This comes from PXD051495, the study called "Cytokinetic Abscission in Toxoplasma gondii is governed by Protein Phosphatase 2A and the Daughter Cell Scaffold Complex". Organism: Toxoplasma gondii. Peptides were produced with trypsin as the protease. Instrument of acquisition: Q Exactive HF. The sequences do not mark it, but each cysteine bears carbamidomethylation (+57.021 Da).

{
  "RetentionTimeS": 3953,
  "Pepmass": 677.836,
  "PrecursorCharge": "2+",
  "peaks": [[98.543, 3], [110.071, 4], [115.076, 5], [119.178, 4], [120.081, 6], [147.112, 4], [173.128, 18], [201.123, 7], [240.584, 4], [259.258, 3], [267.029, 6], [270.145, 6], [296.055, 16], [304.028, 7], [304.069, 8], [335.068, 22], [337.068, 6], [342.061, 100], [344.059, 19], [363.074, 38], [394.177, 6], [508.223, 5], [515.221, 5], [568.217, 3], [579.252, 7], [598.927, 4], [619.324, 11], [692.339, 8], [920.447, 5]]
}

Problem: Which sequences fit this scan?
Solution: SLSFDLIANSCK, probability 99%

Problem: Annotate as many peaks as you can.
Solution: 120.081 (F immonium), 147.112 (y1), 173.128 (a2), 201.123 (b2), 270.145 (b3-H2O), 394.177 (y3), 508.223 (y4), 579.252 (y5), 692.339 (y6), 920.447 (y8)

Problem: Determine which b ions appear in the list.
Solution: b2.

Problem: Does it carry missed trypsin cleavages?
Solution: None were missed.

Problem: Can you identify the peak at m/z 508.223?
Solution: At m/z 508.223: y4, corresponding to the last 4 residues (NSCK), charge 1+.